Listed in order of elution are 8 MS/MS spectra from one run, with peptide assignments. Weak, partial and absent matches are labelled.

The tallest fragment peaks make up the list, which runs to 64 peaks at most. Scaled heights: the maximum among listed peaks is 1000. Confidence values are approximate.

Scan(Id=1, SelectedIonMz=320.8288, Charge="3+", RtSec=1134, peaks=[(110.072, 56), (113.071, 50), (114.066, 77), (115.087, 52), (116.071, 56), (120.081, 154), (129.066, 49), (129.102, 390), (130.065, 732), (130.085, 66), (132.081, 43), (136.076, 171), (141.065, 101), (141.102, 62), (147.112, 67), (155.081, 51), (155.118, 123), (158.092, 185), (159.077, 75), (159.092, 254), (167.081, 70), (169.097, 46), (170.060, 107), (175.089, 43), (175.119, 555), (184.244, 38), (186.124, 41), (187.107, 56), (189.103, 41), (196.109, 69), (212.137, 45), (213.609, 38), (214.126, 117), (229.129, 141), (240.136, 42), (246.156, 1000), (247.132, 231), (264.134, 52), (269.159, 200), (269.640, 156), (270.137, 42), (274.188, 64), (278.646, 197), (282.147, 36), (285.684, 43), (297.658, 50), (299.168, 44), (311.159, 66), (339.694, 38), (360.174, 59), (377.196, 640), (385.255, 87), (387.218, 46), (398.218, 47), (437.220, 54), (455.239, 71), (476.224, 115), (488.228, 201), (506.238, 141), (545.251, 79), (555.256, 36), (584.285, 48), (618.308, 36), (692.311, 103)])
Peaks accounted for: 113.07 a2 | 141.07 b2 | 158.09 y1-NH3 | 159.09 imm. W | 175.12 y1 | 189.10 y3++ | 212.14 internal T(-h2o)K | 229.13 y2-NH3 | 246.16 y2 | 269.16 b3 | 377.20 y3 | 398.22 internal T(-h2o)KW | 455.24 b4 | 488.23 y4-H2O | 506.24 y4 | 584.29 b5 | 692.31 y5
Proposed peptide: GT(-h2o)KWEMAR
Match confidence: moderate
Alternatives: none in contention

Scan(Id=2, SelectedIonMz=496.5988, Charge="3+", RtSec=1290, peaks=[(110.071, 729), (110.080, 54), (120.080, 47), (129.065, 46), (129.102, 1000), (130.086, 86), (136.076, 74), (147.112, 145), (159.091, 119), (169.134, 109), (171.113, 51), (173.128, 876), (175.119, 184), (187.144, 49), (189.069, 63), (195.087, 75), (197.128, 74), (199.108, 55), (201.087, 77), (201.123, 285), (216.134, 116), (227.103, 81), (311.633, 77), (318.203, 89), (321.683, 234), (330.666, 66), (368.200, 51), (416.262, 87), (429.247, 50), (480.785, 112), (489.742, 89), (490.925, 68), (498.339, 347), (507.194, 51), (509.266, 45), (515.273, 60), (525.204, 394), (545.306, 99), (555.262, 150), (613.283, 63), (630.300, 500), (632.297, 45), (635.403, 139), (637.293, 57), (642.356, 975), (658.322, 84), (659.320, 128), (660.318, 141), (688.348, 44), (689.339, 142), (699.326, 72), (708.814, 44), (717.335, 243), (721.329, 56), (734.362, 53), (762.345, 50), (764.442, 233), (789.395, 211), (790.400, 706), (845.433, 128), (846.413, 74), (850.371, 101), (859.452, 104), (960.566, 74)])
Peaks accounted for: 175.12 y1 | 321.68 y5++ | 416.26 y3 | 429.25 y7++ | 515.27 b5 | 545.31 y4 | 613.28 b6-NH3 | 630.30 b6 | 642.36 y5 | 689.34 a7 | 699.33 b7-H2O | 717.34 b7 | 845.43 b8
Proposed peptide: RGLGMDSKPELQR via the M+1 peak
Match confidence: very high
Alternatives: none in contention
PTMs: none | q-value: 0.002 | Protein's organism: Mus musculus

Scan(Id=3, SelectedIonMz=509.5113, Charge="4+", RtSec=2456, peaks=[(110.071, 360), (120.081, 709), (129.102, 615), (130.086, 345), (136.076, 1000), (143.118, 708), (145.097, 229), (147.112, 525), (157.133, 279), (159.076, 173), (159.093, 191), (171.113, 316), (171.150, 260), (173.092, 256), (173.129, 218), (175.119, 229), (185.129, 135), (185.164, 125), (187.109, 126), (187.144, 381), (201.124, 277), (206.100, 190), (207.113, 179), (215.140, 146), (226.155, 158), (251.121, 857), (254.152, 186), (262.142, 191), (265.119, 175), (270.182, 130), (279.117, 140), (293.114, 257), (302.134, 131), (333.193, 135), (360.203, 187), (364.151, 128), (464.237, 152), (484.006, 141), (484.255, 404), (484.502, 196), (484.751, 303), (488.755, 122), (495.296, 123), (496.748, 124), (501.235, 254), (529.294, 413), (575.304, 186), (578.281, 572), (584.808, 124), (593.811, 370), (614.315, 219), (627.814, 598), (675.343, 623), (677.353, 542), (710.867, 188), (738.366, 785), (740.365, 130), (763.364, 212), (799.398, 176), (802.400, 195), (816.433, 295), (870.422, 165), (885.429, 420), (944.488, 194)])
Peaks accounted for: 129.10 y1-H2O | 130.09 y1-NH3 | 136.08 imm. Y | 145.10 a2 | 147.11 y1 | 173.09 b2 | 302.13 b3 | 364.15 internal AYE | 464.24 y8-NH3++ | 501.24 b5 | 529.29 y9++ | 584.81 y10-H2O++ | 593.81 y10++ | 614.32 b6 | 675.34 y11++ | 710.87 y12++ | 799.40 y7-NH3 | 816.43 y7 | 944.49 y8
Proposed peptide: TAEAQLAYELQGAREQQK via the M+1 peak
Match confidence: very high
Alternatives: none in contention
PTMs: none | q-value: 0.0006

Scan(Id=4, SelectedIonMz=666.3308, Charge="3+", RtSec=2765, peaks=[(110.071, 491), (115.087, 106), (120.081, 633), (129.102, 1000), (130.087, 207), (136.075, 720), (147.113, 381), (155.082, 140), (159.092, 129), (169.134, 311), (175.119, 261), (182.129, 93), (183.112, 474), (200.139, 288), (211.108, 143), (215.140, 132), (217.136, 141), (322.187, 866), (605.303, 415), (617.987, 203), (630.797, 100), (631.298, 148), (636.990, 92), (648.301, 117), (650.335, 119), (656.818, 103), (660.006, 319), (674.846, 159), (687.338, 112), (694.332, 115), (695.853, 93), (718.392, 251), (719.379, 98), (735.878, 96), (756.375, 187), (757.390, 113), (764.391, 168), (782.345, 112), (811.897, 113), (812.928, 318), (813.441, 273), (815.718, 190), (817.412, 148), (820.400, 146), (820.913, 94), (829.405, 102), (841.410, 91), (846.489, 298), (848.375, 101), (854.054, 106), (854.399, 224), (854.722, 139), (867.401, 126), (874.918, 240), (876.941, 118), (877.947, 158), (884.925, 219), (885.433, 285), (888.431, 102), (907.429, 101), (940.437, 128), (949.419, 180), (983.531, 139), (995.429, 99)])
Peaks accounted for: 110.07 imm. H | 120.08 imm. F | 136.08 imm. Y | 175.12 y1 | 200.14 a2 | 211.11 b2-NH3 | 322.19 y2 | 605.30 y5 | 630.80 b10-H2O++ | 631.30 b10-NH3++ | 648.30 b5 | 674.85 y11++ | 687.34 b11-H2O++ | 718.39 y6 | 756.38 y12++ | 811.90 y13-NH3++ | 820.40 y13++ | 846.49 y7 | 848.38 b7-H2O | 884.93 y14++ | 885.43 y14++ M+1 | 983.53 y8 | 995.43 b8-H2O
Proposed peptide: QVEQYMSFHKLPADFR via the M+1 peak
Match confidence: very high
Alternatives: none in contention
PTMs: none | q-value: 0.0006

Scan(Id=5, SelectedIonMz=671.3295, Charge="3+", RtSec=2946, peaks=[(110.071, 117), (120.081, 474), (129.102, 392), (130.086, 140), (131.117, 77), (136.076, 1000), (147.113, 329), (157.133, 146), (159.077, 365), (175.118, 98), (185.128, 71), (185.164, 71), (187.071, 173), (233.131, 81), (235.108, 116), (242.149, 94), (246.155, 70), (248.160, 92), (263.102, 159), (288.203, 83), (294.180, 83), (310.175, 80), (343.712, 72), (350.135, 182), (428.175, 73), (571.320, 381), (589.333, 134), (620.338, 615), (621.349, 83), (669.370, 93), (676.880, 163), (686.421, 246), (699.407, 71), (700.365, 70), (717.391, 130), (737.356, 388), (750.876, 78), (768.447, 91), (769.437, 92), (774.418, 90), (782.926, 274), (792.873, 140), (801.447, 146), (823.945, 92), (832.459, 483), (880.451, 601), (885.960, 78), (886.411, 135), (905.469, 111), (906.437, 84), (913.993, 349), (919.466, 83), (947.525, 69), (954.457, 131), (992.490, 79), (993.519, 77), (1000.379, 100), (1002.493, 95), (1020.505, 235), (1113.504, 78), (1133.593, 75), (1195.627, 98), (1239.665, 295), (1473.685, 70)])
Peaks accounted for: 120.08 imm. F | 136.08 imm. Y | 175.12 y1 | 235.11 a2 | 263.10 b2 | 288.20 y2 | 350.14 b3 | 428.18 internal PTND | 571.32 y5 | 620.34 y11++ | 676.88 y12++ | 1239.67 y11
Proposed peptide: FDSYM(ox)IPTNDLKPGELR
Match confidence: very high
Alternatives: none in contention
PTMs: oxidation on M5 | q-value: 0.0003

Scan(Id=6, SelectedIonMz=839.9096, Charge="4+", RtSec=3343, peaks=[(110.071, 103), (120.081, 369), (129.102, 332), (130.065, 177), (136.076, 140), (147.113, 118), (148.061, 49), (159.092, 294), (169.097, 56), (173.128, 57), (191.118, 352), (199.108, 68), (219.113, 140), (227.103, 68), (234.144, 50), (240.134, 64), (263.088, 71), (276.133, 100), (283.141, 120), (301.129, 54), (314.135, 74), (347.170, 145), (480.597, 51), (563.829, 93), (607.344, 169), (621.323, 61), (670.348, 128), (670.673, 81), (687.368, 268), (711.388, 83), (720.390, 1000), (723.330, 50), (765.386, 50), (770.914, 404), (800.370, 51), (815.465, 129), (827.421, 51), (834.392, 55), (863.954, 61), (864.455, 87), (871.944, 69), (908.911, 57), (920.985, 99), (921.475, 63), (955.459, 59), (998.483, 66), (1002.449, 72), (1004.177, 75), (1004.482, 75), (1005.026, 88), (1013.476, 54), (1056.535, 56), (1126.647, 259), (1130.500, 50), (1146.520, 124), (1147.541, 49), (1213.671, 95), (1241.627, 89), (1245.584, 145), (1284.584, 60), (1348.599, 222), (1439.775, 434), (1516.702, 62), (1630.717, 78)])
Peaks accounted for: 110.07 imm. H | 120.08 imm. F | 129.10 y1-H2O | 147.11 y1 | 159.09 imm. W | 169.10 internal PA | 191.12 a2 | 199.11 internal TP | 219.11 b2 | 227.10 internal PE | 234.14 y2 | 276.13 internal FQ | 283.14 internal PAN | 301.13 internal NW | 314.14 internal PES | 347.17 b3 | 480.60 y14+++ | 563.83 y11++ | 607.34 y12++ | 670.35 y19+++ | 687.37 y7 | 711.39 y14-H2O++ | 720.39 y14++ | 723.33 b13++ | 770.91 y15++ | 815.47 y8 | 863.95 y16++ | 864.46 y16++ M+1 | 908.91 b16++ | 920.99 y17++ | 1005.03 y19++ | 1056.54 y20++ | 1126.65 y11 | 1146.52 b10 | 1213.67 y12 | 1245.58 b11 | 1348.60 b12 | 1439.78 y14 | 1516.70 b14 | 1630.72 b15
Proposed peptide: AFQFVETHGEVCPANWTPESPTIKPSPTASK
Match confidence: very high
Alternatives: none in contention
PTMs: none | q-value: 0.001

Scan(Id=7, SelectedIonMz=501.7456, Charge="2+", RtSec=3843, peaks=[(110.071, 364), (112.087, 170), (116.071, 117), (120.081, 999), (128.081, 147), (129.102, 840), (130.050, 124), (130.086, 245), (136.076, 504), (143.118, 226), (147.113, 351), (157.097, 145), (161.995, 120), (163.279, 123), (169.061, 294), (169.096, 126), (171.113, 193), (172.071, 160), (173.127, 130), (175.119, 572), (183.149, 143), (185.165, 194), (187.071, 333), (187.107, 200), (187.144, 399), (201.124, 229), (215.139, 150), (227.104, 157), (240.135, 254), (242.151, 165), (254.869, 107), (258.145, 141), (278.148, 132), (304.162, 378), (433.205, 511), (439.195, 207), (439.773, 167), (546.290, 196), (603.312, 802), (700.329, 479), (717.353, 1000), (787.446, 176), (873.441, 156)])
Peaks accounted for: 112.09 imm. R-NH3 | 129.10 internal GV-CO | 143.12 internal GI-CO | 157.10 internal GV | 169.06 b2-H2O | 171.11 internal GI | 172.07 internal NG | 175.12 y1 | 187.07 b2 | 258.15 a3 | 304.16 y2 | 433.21 y3 | 439.20 b5-H2O | 546.29 y4 | 603.31 y5 | 700.33 y6-NH3 | 717.35 y6 | 873.44 y8
Proposed peptide: EGVNGIEER
Match confidence: very high
Alternatives: none in contention
PTMs: none | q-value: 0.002

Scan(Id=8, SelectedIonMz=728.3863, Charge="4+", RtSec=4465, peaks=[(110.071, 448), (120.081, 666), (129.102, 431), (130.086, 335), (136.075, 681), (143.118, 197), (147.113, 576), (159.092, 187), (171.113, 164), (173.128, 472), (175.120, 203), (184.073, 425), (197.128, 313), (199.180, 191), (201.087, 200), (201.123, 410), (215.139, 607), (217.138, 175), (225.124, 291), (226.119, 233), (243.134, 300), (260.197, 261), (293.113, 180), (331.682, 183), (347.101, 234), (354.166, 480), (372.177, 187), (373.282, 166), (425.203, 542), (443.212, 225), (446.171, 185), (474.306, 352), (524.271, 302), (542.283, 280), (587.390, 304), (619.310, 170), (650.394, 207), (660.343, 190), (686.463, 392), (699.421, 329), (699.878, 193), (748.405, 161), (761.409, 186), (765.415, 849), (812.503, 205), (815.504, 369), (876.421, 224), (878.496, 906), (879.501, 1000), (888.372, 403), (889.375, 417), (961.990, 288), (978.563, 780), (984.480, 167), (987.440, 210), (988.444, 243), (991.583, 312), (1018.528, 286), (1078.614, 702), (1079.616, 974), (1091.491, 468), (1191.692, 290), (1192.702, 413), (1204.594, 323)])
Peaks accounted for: 110.07 imm. H | 175.12 y1 | 699.42 y6 | 699.88 y25++++ | 812.50 y7 | 961.99 y17++ | 984.48 b19-H2O++ | 1018.53 y18++
Proposed peptide: GGPQSVIHVLADEVQHCQSILNSLLPR
Match confidence: low
Alternatives: none in contention

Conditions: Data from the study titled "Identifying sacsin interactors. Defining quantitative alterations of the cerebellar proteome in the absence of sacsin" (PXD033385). The study covers Homo sapiens and Mus musculus. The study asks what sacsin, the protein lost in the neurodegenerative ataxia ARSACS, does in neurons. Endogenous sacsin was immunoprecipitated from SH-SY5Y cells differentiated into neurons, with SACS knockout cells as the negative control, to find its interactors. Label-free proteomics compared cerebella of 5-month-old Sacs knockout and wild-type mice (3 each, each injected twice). Conditions of this sample: strain: C57BL/6; material: cerebellum; genotype: Sacs knockout; extract: whole tissue lysate (8 M urea); method: Orbitrap Exploris 480. Peptides were generated by digestion with trypsin. Fragmentation by HCD.